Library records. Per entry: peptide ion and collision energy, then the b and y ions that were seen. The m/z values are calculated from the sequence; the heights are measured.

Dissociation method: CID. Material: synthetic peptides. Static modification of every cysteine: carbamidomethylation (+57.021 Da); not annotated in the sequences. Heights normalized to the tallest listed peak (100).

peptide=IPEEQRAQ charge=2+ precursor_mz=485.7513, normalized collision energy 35
211.144	2	b2
340.187	1	b3
374.215	2	y3
429.209	100	y7++
469.229	2	b4
502.273	4	y4
631.316	5	y5
760.358	9	y6
824.426	2	b7
857.411	4	y7

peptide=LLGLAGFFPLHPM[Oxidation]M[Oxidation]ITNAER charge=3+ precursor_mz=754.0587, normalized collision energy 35
227.175	1	b2
284.197	5	b3
352.190	1	y6++
397.281	3	b4
468.318	6	b5
525.340	2	b6
547.752	2	y9++
616.282	2	y10++
672.408	6	b7
705.884	1	b13++
721.350	18	y12++
794.884	34	y13++
819.476	2	b8
868.418	22	y14++
896.929	100	y15++
932.448	87	y16++
988.990	6	y17++
1017.500	33	y18++
1094.497	1	y9

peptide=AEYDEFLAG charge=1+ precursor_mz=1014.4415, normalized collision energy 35
479.177	2	b4
608.220	3	b5
755.288	14	b6
814.362	2	y7
868.372	51	b7
939.409	100	b8

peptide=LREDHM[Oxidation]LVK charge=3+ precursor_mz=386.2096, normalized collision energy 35
147.113	17	y1
246.181	6	y2
253.654	6	y4++
270.192	2	b2
322.183	42	y5++
326.164	40	b5++
359.265	100	y3
379.697	19	y6++
399.235	52	b3
444.218	1	y7++
456.224	91	b7++
506.301	93	y4
514.262	50	b4
522.269	3	y8++
651.321	6	b5

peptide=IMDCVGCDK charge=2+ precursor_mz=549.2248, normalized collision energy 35
245.132	14	b2
262.140	2	y2
360.159	5	b3
422.170	4	y3
427.163	2	y7++
479.192	25	y4
492.683	7	y8++
520.189	3	b4
578.260	8	y5
619.258	9	b5
676.279	2	b6
738.291	12	y6
836.310	2	b7
853.318	100	y7
951.337	3	b8
984.358	10	y8